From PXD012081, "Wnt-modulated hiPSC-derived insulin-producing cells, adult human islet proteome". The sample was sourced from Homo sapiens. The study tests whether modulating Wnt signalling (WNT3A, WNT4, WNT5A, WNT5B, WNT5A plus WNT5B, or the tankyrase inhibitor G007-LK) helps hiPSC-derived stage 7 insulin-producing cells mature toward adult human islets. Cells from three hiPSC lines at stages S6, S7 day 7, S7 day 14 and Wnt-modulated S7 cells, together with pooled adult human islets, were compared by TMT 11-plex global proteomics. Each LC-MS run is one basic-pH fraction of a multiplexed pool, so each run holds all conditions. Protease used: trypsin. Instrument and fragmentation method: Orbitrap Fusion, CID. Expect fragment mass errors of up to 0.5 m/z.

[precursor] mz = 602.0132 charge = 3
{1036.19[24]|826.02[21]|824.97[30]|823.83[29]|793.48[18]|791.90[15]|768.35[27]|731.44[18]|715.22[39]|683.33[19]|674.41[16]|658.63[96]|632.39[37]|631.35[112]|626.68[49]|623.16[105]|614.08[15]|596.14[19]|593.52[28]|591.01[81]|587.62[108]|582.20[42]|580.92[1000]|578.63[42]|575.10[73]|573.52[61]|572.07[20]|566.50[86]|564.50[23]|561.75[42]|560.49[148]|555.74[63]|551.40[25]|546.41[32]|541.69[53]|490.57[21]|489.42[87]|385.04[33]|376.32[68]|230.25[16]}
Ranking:
#1 [TMT6plex]-IIAM[Oxidation]TC[Carbamidomethyl]THAALK[TMT6plex], 99%
Modifications: a TMT 6/10/11-plex tag on the N-terminus, oxidation on M4, carbamidomethylation on C6 and a TMT 6/10/11-plex tag on K12 | Chemical formula: C73[13C]8H140N18[15N]2O21S2 | Calculated mass: 1803.0152 Da | Error: +1.4 ppm | Explained intensity: 32% | Cleavages seen: 6 of 11 | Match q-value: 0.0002 | Protein match: RNA helicase aquarius (AQR, O60306) | Neutral mass: 1803.018 Da
Peak labels: y(1) = 376.32 | y(5)²⁺ = 385.04 | y(2) = 489.42 | y(2) isotope = 490.57 | y(3) = 560.49 | b(8)²⁺ = 587.62 | b(9)²⁺ = 623.16 | y(4) = 631.35 | y(4) isotope = 632.39 | b(10)²⁺ = 658.63 | b(4) = 674.41 | b(11)²⁺ = 715.22 | y(5) = 768.35